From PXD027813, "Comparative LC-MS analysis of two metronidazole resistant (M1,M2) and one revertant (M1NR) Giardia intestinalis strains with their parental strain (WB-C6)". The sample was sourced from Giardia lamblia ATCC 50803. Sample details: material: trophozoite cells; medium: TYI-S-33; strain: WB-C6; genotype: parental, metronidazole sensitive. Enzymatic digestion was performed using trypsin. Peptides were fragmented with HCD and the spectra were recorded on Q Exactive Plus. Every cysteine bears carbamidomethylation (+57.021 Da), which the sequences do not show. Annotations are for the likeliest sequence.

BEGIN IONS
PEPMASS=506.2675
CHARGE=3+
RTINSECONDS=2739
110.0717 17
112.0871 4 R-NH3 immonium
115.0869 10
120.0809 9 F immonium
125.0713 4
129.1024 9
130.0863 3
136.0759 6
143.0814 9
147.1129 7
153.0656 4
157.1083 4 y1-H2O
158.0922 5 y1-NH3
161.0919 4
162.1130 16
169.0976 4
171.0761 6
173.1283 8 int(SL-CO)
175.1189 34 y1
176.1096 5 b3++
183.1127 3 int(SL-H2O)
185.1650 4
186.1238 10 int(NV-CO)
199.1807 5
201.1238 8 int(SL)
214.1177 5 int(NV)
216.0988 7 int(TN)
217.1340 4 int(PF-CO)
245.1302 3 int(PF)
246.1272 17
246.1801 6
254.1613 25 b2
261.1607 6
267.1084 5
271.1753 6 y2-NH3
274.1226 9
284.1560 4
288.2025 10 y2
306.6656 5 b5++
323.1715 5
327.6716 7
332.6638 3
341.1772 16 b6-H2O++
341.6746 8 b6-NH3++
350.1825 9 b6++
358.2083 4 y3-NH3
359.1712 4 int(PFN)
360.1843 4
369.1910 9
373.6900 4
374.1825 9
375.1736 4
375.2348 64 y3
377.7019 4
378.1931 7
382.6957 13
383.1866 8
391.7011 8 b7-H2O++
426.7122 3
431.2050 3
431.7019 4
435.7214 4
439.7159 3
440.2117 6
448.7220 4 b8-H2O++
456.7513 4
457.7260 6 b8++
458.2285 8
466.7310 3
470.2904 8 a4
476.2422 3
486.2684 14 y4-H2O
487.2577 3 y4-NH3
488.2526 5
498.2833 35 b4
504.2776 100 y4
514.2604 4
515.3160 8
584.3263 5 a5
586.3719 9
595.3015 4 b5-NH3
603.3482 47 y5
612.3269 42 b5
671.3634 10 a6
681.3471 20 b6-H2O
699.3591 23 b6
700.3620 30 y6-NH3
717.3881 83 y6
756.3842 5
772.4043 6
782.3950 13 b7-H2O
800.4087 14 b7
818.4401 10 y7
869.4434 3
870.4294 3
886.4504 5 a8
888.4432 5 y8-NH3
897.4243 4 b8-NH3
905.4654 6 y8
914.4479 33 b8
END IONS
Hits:
#1 RPPFNSTNVESLR [99%]
Elemental formula: C65H105N21O21 | Calculated monoisotopic mass: 1515.7794 Da | Matched intensity: 72% | Source protein: Kinase, NEK (GL50803_0015411, A8BH24) | Protein positions: 222-234 | Measured neutral mass: 1515.781 Da | Residues the ladder does not order: R1-P2